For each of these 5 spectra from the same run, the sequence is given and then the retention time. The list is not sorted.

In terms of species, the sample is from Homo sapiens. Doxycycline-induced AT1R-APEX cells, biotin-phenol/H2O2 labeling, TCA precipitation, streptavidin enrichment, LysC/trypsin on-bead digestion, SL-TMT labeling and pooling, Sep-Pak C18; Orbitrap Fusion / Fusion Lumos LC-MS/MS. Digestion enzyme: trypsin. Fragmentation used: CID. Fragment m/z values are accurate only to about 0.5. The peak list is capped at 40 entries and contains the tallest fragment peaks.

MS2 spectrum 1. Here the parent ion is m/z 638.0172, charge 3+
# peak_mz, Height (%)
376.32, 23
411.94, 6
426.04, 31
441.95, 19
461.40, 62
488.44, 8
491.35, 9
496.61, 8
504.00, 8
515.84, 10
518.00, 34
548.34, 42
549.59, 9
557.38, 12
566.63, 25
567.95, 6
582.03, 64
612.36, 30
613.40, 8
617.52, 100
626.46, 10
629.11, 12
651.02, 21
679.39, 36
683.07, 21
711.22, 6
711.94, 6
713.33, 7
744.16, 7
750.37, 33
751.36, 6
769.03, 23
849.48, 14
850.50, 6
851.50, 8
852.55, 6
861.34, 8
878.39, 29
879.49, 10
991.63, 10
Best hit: [TMT6plex]-IGPDTHAIQAMGDK[TMT6plex] [99%]
Identified fragments:
376.32,y(1)
426.04,b(6)²⁺
461.40,b(7)²⁺
491.35,y(2)
518.00,b(8)²⁺
548.34,y(3)
582.03,b(9)²⁺
612.36,b(4)
613.40,b(4) M+1
617.52,b(10)²⁺
651.02,y(10)²⁺
679.39,y(4)
683.07,b(11)²⁺
713.33,b(5)
750.37,y(5)
751.36,y(5) M+1
769.03,b(13)²⁺
850.50,b(6)
878.39,y(6)
879.49,y(6) M+1
991.63,y(7)
RT (min): 28.2

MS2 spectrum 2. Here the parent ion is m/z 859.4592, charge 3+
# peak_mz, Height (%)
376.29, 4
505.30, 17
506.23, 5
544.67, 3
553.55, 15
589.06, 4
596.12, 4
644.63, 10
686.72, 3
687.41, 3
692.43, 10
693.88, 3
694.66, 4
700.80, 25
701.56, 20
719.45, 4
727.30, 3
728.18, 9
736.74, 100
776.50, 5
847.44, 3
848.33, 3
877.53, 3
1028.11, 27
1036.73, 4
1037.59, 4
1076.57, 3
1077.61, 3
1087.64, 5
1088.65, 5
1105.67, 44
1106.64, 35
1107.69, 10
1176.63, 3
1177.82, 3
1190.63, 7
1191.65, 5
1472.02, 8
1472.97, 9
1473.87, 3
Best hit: [TMT6plex]-SVSSQETQGGPLAPMTGTIEK[TMT6plex] [99%]
Identified fragments:
376.29,y(1)
505.30,y(2)
506.23,y(2) M+1
553.55,y(8)²⁺
589.06,y(9)²⁺
596.12,b(10)²⁺
644.63,b(11)²⁺
693.88,y(11)²⁺
700.80,b(12)²⁺
719.45,y(4)
736.74,b(13)²⁺
776.50,y(5)
847.44,b(6)
877.53,y(6)
1036.73,b(19)²⁺
1076.57,b(8)
1077.61,b(8) M+1
1087.64,y(8)-H2O
1088.65,y(8)-NH3
1105.67,y(8)
1106.64,y(8) M+1
1176.63,y(9)
1190.63,b(10)
1191.65,b(10) M+1
RT (min): 40.3

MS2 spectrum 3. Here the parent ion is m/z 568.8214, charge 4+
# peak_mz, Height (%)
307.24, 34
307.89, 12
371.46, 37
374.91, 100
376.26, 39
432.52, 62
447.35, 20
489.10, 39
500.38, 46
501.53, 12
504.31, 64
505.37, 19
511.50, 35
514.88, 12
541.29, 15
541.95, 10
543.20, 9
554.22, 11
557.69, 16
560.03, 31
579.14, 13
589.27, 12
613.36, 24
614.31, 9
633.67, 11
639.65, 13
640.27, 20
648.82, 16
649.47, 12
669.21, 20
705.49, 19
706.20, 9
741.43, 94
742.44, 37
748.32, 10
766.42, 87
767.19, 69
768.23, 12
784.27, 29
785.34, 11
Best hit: [TMT6plex]-GNVLQPEESLLDPFGAK[TMT6plex] [99%]
Identified fragments:
374.91,y(5)²⁺
376.26,y(1)
447.35,y(2)
500.38,b(3)
501.53,b(3) M+1
504.31,y(3)
505.37,y(3) M+1
613.36,b(4)
614.31,b(4) M+1
648.82,b(10)²⁺
705.49,b(11)²⁺
741.43,b(5)
742.44,b(5) M+1
748.32,y(5)
766.42,y(12)²⁺
RT (min): 72.8

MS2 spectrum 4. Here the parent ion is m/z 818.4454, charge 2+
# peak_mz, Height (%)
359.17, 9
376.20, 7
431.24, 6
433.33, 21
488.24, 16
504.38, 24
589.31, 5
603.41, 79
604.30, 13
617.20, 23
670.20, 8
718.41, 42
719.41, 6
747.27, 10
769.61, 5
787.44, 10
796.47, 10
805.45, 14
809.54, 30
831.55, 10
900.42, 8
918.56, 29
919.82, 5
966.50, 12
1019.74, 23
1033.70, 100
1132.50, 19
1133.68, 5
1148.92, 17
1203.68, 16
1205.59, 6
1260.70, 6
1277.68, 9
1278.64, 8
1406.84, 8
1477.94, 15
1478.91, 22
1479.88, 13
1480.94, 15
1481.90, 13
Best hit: [TMT6plex]-EEETSIDVAGK[TMT6plex] [99%]
Identified fragments:
359.17,b(1)
376.20,y(1)
433.33,y(2)
488.24,b(2)
504.38,y(3)
589.31,a(3)
603.41,y(4)
604.30,y(4) M+1
617.20,b(3)
718.41,y(5) or b(4)
787.44,b(5)-H2O
805.45,b(5)
809.54,precursor-H2O²⁺
831.55,y(6)
900.42,b(6)-H2O
918.56,y(7) or b(6)
1019.74,y(8)
1033.70,b(7)
1132.50,b(8)
1133.68,b(8) M+1
1148.92,y(9)
1203.68,b(9)
1277.68,y(10)
1278.64,y(10) M+1
RT (min): 16.7

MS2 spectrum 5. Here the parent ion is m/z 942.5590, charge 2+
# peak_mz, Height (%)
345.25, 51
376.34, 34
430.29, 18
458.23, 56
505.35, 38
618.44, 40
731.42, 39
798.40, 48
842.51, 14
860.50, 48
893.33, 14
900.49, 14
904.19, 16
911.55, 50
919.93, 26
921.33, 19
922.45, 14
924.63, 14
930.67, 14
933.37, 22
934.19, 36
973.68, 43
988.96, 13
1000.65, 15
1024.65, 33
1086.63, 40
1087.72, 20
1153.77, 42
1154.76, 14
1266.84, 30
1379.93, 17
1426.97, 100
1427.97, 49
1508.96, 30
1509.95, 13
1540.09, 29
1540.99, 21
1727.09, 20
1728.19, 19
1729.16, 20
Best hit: [TMT6plex]-DLPNELIELLEK[TMT6plex] [99%]
Identified fragments:
345.25,b(1)
376.34,y(1)
430.29,a(2)
458.23,b(2)
505.35,y(2)
618.44,y(3)
731.42,y(4)
798.40,b(5)
842.51,y(5)-H2O
860.50,y(5)
911.55,b(6)
933.37,precursor-H2O²⁺
973.68,y(6)
1024.65,b(7)
1086.63,y(7)
1087.72,y(7) M+1
1153.77,b(8)
1154.76,b(8) M+1
1266.84,b(9)
1379.93,b(10)
1426.97,y(10)
1427.97,y(10) M+1
1508.96,b(11)
1509.95,b(11) M+1
1540.09,y(11)
1540.99,y(11) M+1
RT (min): 83.3